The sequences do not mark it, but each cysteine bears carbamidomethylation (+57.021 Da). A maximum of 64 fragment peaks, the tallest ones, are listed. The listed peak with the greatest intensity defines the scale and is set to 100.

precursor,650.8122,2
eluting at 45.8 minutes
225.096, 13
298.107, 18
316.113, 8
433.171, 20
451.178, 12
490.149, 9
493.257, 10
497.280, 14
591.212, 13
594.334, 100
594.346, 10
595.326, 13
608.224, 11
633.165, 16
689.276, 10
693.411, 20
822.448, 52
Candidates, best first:
- EGEYEVPRPQP | near certain
Mods: none
Molecular formula: C57H85N15O20
Monoisotopic mass: 1299.6095 Da
Intensity explained: 69%
Precursor neutral mass: 1299.610 Da
Specificity: one end was not made by the enzyme
Residues the ladder does not order: E1-E3, R8-P11
Peaks accounted for: 594.334 [y(5)], 822.448 [y(7)], 693.411 [y(6)], 298.107 [b(3)-H2O], 497.280 [y(4)], 608.224 [b(5)], 493.257 [y(8)^2], 689.276 [b(6)-H2O], 316.113 [b(3)]

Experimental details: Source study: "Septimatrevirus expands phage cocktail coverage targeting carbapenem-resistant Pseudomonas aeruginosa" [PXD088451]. Proteolysis was carried out with trypsin. The data come from timsTOF HT.